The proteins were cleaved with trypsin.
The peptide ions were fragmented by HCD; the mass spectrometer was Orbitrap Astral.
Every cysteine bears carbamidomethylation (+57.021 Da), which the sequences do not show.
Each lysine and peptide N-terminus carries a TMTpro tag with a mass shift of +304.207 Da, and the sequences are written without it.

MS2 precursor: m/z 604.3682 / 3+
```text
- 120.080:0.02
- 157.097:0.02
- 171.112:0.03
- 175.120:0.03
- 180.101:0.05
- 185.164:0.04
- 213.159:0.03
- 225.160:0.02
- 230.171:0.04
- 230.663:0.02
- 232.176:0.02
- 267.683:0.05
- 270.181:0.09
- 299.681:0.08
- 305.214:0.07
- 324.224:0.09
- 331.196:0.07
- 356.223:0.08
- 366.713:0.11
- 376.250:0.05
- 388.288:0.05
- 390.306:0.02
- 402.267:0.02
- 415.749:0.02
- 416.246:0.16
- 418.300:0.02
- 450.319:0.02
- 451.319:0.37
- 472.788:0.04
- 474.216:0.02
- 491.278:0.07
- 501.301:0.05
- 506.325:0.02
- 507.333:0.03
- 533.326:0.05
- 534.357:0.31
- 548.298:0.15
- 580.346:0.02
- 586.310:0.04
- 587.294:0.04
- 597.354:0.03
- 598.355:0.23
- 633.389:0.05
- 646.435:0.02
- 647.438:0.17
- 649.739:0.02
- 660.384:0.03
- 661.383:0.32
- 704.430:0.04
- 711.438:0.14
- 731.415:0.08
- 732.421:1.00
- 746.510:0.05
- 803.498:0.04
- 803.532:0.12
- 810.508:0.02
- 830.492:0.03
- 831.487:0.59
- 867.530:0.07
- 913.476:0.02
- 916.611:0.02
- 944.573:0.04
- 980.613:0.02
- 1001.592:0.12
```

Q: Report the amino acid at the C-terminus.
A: K, that is, lysine.

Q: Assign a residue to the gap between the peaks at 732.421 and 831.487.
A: Spacing 99.066 -> valine (V), residue mass 99.068.

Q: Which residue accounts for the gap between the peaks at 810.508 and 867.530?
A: Delta = 57.022; match: glycine (G) (residue mass 57.021).

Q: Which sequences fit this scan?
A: {"ADGLAVIGVLM(ox)K": 0.99}

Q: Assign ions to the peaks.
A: 157.10 int(GV) | 171.11 int(GL) | 185.16 int(VI-CO) | 213.16 int(VI) | 267.68 y_2-CH4SO++ | 270.18 int(VIG) | 299.68 y_2++ | 305.21 whole tag | 324.22 y_3-CH4SO++ | 356.22 y_3++ | 376.25 b_1+ | 451.32 y_1+ | 491.28 b_2+ | 534.36 y_2-CH4SO+ | 548.30 b_3+ | 580.35 y_2-H2O+ | 598.36 y_2+ | 633.39 a_4+ | 647.44 y_3-CH4SO+ | 661.38 b_4+ | 711.44 y_3+ | 732.42 b_5+ | 746.51 y_4-CH4SO+ | 803.50 a_6+ | 803.53 y_5-CH4SO+ | 810.51 y_4+ | 831.49 b_6+ | 867.53 y_5+ | 916.61 y_6-CH4SO+ | 944.57 b_7+ | 980.61 y_6+ | 1001.59 b_8+

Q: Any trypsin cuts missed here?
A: Count: 0.

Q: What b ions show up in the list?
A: b1, b2, b3, b4, b5, b6, b7 and b8.

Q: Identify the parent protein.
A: Carbonic anhydrase 1 (CA1, P00915), residues 139 to 150.